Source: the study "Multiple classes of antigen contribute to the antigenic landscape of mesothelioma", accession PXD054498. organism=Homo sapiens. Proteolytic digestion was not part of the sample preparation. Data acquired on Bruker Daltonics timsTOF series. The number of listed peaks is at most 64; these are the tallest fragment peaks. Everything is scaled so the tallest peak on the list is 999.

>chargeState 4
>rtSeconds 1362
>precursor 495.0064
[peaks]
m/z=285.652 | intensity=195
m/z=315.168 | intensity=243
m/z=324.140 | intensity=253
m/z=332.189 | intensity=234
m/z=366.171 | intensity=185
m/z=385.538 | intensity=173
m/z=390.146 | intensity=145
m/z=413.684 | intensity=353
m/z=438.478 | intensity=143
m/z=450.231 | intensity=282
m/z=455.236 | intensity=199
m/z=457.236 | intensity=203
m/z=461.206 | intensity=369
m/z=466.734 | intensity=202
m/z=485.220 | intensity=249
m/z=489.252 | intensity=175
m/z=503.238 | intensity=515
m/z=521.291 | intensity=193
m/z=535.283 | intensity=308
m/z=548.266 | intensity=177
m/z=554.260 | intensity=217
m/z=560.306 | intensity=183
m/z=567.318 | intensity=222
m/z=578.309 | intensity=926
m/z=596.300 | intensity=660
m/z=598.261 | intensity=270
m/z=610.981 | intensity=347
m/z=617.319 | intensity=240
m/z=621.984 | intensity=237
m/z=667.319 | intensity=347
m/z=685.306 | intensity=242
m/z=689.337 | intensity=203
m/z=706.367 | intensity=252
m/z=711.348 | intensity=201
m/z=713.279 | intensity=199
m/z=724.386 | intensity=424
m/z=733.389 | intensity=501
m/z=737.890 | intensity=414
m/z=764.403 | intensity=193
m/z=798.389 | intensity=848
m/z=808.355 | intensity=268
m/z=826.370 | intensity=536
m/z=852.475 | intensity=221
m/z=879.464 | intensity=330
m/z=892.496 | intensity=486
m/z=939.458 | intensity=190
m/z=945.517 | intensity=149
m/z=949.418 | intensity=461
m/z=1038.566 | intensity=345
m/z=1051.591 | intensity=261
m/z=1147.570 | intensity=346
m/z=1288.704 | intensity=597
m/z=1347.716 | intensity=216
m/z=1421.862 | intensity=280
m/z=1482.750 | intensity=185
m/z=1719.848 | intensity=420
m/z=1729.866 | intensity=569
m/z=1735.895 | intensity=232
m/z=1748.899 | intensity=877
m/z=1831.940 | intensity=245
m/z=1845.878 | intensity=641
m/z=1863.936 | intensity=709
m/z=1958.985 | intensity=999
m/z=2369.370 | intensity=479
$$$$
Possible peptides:
1. LDHHWHLWKKTYGKQ 0.99
Mods: none; Share of listed intensity explained: 56%; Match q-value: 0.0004; Protein match: Cathepsin S (CTSS, P25774); Protein positions: 24-38; Species: Homo sapiens; Residues whose order the peaks leave open: G13-K14
Ions assigned:
578.31  y5-H2O
1748.90  y13
1863.94  y14
596.30  y5
1845.88  y14-H2O
1288.70  y10
826.37  b6
503.24  b4
733.39  b11-NH3 2+
724.39  y6
737.89  y11 2+
461.21  b7-H2O 2+
413.68  b6 2+
610.98  b14 3+
1038.57  y8
450.23  int(KTYG)
598.26  int(HHWH)
808.36  b6-H2O
324.14  int(HW)
706.37  y6-H2O
485.22  b4-H2O
315.17  y3-NH3
621.98  y14 3+
332.19  y3
567.32  y9-H2O 2+
852.48  y7
554.26  b8-H2O 2+
689.34  b5
466.73  y14 4+
939.46  b7
366.17  b3
1482.75  b11
390.15  int(DHH)